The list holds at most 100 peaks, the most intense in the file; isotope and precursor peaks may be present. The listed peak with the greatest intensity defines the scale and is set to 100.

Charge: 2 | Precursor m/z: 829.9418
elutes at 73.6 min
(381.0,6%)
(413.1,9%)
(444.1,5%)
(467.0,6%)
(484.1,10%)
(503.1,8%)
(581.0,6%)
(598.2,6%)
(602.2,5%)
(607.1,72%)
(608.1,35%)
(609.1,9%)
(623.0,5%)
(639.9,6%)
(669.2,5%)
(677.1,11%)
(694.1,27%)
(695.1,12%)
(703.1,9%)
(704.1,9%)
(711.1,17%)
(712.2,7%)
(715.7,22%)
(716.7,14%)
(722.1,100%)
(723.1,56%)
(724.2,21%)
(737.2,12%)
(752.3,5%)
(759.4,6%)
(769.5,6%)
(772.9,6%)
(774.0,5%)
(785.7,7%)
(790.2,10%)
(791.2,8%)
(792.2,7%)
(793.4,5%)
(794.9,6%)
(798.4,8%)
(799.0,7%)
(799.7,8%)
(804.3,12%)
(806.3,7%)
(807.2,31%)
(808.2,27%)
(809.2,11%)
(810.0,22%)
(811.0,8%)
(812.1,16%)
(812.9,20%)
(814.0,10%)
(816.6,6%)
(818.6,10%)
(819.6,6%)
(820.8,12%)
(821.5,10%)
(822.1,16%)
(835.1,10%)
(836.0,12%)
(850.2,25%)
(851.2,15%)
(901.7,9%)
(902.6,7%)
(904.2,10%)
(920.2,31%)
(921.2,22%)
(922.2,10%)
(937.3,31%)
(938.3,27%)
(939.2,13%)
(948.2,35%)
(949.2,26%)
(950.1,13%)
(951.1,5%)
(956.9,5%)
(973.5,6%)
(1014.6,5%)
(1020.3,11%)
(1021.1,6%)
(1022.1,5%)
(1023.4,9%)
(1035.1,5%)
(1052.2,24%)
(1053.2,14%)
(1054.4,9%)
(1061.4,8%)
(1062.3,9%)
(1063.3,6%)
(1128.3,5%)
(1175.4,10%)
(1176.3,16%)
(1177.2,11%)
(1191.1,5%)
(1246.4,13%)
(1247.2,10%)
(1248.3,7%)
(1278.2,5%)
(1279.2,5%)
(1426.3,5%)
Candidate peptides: {"NANLANLLIDPEFSK": "firm, 99%"}
Mods: none | Calculated mass: 1657.8675 Da | Share of listed intensity explained: 50% | Bonds covered: 9 of 14 | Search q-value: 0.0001 | Measured neutral mass: 1657.869 Da | Residues whose order the peaks leave open: N1-A2, N3-L4, P11-E12, F13-K15
Assignments: 381.0 y3, 413.1 b4, 467.0 b5-NH3, 484.1 b5, 581.0 b6-NH3, 598.2 b6, 607.1 y5, 608.1 y5+i, 694.1 b7-NH3, 695.1 b7-NH3+i, 711.1 b7, 712.2 b7+i, 722.1 y6, 723.1 y6+i, 737.2 y13^2, 806.3 b8-H2O, 807.2 b8-NH3, 820.8 precursor-H2O^2, 835.1 y7, 920.2 b9-NH3, 921.2 b9-NH3+i, 937.3 b9, 948.2 y8, 949.2 y8+i, 1052.2 b10, 1053.2 b10+i, 1061.4 y9, 1175.4 y10, 1246.4 y11, 1247.2 y11+i

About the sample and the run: The digesting enzyme was trypsin. Fragmentation type: CID. Expect fragment mass errors of up to 0.5 m/z.